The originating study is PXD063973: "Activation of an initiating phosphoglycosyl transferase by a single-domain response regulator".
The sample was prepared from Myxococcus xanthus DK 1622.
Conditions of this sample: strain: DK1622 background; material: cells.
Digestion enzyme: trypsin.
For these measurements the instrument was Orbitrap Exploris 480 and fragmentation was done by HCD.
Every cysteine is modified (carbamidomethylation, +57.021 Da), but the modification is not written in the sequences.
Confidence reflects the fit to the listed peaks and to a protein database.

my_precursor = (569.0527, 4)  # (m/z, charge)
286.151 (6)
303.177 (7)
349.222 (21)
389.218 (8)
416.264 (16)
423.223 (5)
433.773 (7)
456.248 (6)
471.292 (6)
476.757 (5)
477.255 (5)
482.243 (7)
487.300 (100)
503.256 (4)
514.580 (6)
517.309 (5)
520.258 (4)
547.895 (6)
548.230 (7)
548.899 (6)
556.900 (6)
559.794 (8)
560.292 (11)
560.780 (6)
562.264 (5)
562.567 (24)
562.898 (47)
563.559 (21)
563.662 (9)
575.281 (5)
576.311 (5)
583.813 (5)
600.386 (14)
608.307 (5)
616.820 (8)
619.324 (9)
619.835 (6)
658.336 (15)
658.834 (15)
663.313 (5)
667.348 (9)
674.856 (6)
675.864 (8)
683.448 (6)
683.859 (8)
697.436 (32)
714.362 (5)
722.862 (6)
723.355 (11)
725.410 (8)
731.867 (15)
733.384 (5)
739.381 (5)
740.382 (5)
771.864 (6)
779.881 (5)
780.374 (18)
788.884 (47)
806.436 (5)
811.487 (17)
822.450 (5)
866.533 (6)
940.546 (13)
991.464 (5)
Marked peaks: 303.177: y2 +QR; 416.264: y3 +L; 487.300: y4 +A; 600.386: y5 +I; 697.436: y6 +P; 349.222: y6 2+; 811.487: y7 +N; 562.264: b4; 663.313: b5 +T; 503.256: b8 2+ +KVD; 559.794: b9 2+ +L; 616.820: b10 2+ +N; 667.348: b11 2+ +T; 731.867: b12 2+ +E; 788.884: b13 2+ +N; 286.151: y2-NH3; 683.859: y12-NH3 2+; 733.384: y13-NH3 2+; 608.307: b10-NH3 2+; 658.336: b11-H2O 2+; 658.834: b11-NH3 2+; 722.862: b12-H2O 2+; 723.355: b12-NH3 2+; 779.881: b13-H2O 2+; 780.374: b13-NH3 2+; 560.292: b9 2+ isotope
Call: FREETKVDLNTENPIALQR, 0.50; alternatively FREETKVDLNTENPIAIQR, 0.50
These differ only by I and L, which have the same mass.
Precursor neutral mass: 2272.182 Da
Likely also present: VVEQIVGAVPK, 2+, precursor 569.85. Ions: 456.248: b4; 471.292: y5; 683.448: y7; 940.546: y9